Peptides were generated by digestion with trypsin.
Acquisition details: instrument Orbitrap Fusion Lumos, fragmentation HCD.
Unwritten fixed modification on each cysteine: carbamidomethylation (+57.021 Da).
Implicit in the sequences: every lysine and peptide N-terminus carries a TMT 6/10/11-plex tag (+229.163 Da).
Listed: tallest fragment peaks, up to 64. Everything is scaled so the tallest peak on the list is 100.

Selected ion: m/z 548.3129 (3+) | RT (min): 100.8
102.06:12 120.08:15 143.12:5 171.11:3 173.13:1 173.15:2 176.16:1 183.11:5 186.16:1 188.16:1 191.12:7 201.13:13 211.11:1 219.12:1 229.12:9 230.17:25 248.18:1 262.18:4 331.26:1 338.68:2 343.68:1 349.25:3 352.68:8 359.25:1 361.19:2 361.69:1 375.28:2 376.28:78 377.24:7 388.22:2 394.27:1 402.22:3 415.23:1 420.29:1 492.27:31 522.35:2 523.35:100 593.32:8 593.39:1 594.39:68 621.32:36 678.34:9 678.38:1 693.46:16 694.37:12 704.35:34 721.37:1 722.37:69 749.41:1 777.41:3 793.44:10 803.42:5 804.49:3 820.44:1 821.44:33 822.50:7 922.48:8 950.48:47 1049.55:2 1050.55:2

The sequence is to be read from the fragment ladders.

In neutral form, the 3+ precursor at m/z 548.3129 has a mass of 1641.917 Da.

y-ion series, C-terminus onward, starting at 19.018 (water plus a proton):
y1 376.28: +357.26 = K(+229.16)
y2 523.35: +147.07 = F
y3 594.39: +71.04 = A
y4 693.46: +99.07 = V
y5 822.50: +129.04 = E
Remainder from the last y ion to MH+: 820.42 = a gap, not read here

In the b series, reading runs from the N-terminus and begins at a proton (1.007):
b1 377.24: +376.23 = F with the terminal +229.16
b2 492.27: +115.03 = D
b3 621.32: +129.05 = E
b4 722.37: +101.05 = T
b5 821.44: +99.07 = V
b6 950.48: +129.04 = E
b7 1049.55: +99.07 = V
MH+ - H2O - last b ion: 575.36 = a gap, not read here

Answer: the peptide is FDETVEVAFK, with calculated mass 1641.902 Da.

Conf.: very high
Peak assignments:
102.06,Imm-E
120.08,Imm-F
143.12,internal VA-CO
171.11,internal VA
173.13,internal TV-CO
183.11,internal TV-H2O
191.12,internal AF-CO
201.13,internal TV
211.11,internal VE-H2O
219.12,internal AF
229.12,internal VE
230.17,cleaved tag
262.18,y2++
349.25,a1
359.25,y1-NH3
376.28,y1
377.24,b1
492.27,b2
523.35,y2
593.32,a3
594.39,y3
621.32,b3
693.46,y4
694.37,a4
704.35,b4-H2O
722.37,b4
793.44,a5
803.42,b5-H2O
804.49,y5-H2O
821.44,b5
822.50,y5
922.48,a6
950.48,b6
1049.55,b7
1050.55,b7 M+1